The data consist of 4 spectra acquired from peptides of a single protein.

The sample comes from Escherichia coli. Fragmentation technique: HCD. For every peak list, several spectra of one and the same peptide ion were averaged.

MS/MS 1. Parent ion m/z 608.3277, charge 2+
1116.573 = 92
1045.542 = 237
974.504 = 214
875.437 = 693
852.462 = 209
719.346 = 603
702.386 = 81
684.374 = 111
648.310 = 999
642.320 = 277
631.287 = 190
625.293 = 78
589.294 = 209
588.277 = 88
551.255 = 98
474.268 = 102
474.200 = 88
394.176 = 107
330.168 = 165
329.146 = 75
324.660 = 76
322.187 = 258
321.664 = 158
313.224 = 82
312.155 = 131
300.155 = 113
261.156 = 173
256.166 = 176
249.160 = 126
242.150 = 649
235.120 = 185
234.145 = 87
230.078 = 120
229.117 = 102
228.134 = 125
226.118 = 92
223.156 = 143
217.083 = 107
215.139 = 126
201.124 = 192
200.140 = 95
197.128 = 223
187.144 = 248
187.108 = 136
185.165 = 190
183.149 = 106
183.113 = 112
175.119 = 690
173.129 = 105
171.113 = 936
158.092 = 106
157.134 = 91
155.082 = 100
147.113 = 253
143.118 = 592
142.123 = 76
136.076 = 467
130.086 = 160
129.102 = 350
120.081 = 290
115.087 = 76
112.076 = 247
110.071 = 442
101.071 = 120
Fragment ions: 175.119 y_1 +R; 551.255 y_5; 648.310 y_6 +P; 324.660 y_6 2+; 719.346 y_7 +A; 875.437 y_8 +K(fo); 974.504 y_9 +V; 1045.542 y_10 +A; 1116.573 y_11 +A; 171.113 b_2 +VA; 242.150 b_3 +A; 158.092 y_1-NH3; 631.287 y_6-NH3; 852.462 b_9-NH3; 143.118 a_2; 155.082 internal-PG; 200.140 internal-K(fo)A-CO; 226.118 internal-APG; 228.134 internal-K(fo)A; 256.166 internal-VK(fo); 474.200 internal-PGFGD; 120.081 immonium F
Plausible peptides: {"VAAVK(fo)APGFGDR": "99%"}

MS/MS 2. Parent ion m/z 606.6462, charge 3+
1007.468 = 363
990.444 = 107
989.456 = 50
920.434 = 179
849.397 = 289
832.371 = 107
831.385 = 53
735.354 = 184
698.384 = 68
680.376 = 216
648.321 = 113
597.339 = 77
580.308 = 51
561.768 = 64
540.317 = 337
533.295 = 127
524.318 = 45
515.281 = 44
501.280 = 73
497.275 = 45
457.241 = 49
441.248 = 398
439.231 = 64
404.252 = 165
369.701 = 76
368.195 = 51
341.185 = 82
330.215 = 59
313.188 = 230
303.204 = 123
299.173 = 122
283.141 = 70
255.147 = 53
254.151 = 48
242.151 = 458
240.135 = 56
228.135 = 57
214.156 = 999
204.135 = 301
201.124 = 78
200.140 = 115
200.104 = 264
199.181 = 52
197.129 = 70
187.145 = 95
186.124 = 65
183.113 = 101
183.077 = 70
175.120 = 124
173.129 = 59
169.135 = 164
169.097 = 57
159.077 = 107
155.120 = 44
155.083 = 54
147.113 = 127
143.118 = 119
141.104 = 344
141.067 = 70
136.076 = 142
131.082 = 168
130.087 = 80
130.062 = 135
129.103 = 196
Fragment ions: 147.113 y_1 +K; 204.135 y_2 +G; 303.204 y_3 +V; 404.252 y_4 +T; 533.295 y_5 +E; 648.321 y_6 +D; 735.354 y_7 +S; 849.397 y_8 +N; 920.434 y_9 +A; 1007.468 y_10 +S; 242.151 b_2 +(cam)-AI; 313.188 b_3 +A; 441.248 b_4 +Q; 540.317 b_5 +V; 597.339 b_6 +G; 698.384 b_7 +T; 129.103 y_1-H2O; 130.087 y_1-NH3; 186.124 y_2-H2O; 515.281 y_5-H2O; 831.385 y_8-H2O; 832.371 y_8-NH3; 989.456 y_10-H2O; 990.444 y_10-NH3; 580.308 b_6-NH3; 680.376 b_7-H2O; 214.156 a_2; 131.082 internal-GT-CO; 141.067 internal-GT-H2O; 159.077 internal-GT; 173.129 internal-IS-CO; 183.113 internal-IS-H2O; 200.104 internal-AQ; 200.140 internal-QV-CO; 201.124 internal-IS; 228.135 internal-QV; 299.173 internal-AQV
Plausible peptides: {"(cam)-AIAQVGTISANSDETVGK": "99%"}

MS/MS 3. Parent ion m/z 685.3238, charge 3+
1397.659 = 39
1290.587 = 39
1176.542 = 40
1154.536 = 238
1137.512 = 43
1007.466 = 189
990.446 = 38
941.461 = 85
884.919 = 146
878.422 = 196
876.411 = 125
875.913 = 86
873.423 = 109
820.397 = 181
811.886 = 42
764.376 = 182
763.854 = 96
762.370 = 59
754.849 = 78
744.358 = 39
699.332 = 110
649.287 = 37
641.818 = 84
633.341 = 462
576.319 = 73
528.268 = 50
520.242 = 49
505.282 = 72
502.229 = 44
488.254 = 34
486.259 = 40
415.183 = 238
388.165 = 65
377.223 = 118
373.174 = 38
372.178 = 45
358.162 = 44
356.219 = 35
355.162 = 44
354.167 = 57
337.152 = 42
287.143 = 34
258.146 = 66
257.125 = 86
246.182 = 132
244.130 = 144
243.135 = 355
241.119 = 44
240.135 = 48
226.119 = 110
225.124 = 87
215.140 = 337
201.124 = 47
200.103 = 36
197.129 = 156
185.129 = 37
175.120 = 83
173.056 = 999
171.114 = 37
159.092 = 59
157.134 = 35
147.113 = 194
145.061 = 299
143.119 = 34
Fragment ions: 147.113 y_1 +K; 246.182 y_2 +V; 377.223 y_3 +M; 505.282 y_4 +Q; 576.319 y_5 +A; 633.341 y_6 +G; 764.376 y_7 +M; 878.422 y_8 +N; 1007.466 y_9 +E; 1154.536 y_10 +F; 641.818 y_11 2+ +K; 1397.659 y_12 +D; 699.332 y_12 2+; 763.854 y_13 2+ +E; 820.397 y_14 2+ +L; 884.919 y_15 2+ +E; 941.461 y_16 2+ +I; 173.056 b_1 +(carb)-E; 415.183 b_3 +IE; 528.268 b_4 +L; 1176.542 b_9; 1290.587 b_10 +N; 488.254 y_4-NH3; 990.446 y_9-NH3; 1137.512 y_10-NH3; 754.849 y_13-H2O 2+; 811.886 y_14-NH3 2+; 875.913 y_15-H2O 2+; 876.411 y_15-NH3 2+; 145.061 a_1; 258.146 a_2; 200.103 internal-AQ; 215.140 internal-IE-CO; 225.124 internal-IE-H2O; 243.135 internal-IE; 244.130 internal-DK; 257.125 internal-GAQ; 354.167 internal-ELE-H2O; 355.162 internal-EDK-H2O; 356.219 internal-IEL; 358.162 internal-LED; 372.178 internal-ELE; 373.174 internal-EDK; 388.165 internal-MGAQ; 486.259 internal-LEDK; 520.242 internal-EDKF
Plausible peptides: {"(carb)-EIELEDKFENMGAQMVK": "99%"}

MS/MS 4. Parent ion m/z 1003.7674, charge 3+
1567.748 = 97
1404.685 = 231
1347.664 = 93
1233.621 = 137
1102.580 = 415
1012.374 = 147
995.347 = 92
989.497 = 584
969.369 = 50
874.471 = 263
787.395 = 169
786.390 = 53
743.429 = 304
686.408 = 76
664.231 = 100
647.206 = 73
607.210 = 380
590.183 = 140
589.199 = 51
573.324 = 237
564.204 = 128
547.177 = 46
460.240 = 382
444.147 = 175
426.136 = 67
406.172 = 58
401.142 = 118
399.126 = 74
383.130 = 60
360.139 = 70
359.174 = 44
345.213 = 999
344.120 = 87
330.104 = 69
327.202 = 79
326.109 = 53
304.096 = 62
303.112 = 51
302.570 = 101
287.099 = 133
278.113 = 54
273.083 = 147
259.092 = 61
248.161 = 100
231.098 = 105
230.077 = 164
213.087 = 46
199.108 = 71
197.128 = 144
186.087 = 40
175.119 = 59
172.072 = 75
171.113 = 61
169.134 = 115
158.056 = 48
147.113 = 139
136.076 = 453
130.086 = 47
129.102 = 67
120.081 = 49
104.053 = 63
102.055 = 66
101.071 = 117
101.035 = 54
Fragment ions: 147.113 y_1 +K; 248.161 y_2 +T; 345.213 y_3 +P; 460.240 y_4 +D; 573.324 y_5 +L; 686.408 y_6 +I; 743.429 y_7 +G; 874.471 y_8 +M; 989.497 y_9 +D; 1102.580 y_10 +I; 1233.621 y_11 +M; 1347.664 y_12 +N; 1404.685 y_13 +G; 1567.748 y_14 +Y; 230.077 b_3 +GGD; 287.099 b_4 +G; 401.142 b_5 +N; 607.210 b_6 +Y(carb); 664.231 b_7 +G; 1012.374 b_10 +YNA; 129.102 y_1-H2O; 130.086 y_1-NH3; 327.202 y_3-H2O; 383.130 b_5-H2O; 589.199 b_6-H2O; 590.183 b_6-NH3; 647.206 b_7-NH3; 995.347 b_10-NH3; 171.113 internal-GI; 172.072 internal-GN; 186.087 internal-NA; 199.108 internal-PT; 213.087 internal-DP; 231.098 internal-TE; 259.092 internal-EE; 278.113 internal-YN; 303.112 internal-GNM; 304.096 internal-DMG; 344.120 internal-GDGN; 359.174 internal-NMI; 360.139 internal-TEE; 406.172 internal-GYNA; 102.055 immonium E; 104.053 immonium M; 136.076 immonium Y
Plausible peptides: {"GGDGNY(carb)GYNAATEEYGNMIDMGILDPTK": "99%"}

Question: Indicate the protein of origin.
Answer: Chaperonin GroEL (groEL, P0A6F5).

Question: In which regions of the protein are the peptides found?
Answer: EIELEDKFENMGAQMVK (59-75), AIAQVGTISANSDETVGK (143-160), VAAVKAPGFGDR (273-284), GGDGNYGYNAATEEYGNMIDMGILDPTK (471-498).

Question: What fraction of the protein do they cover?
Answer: Coverage: 75 of 548 residues, 14%.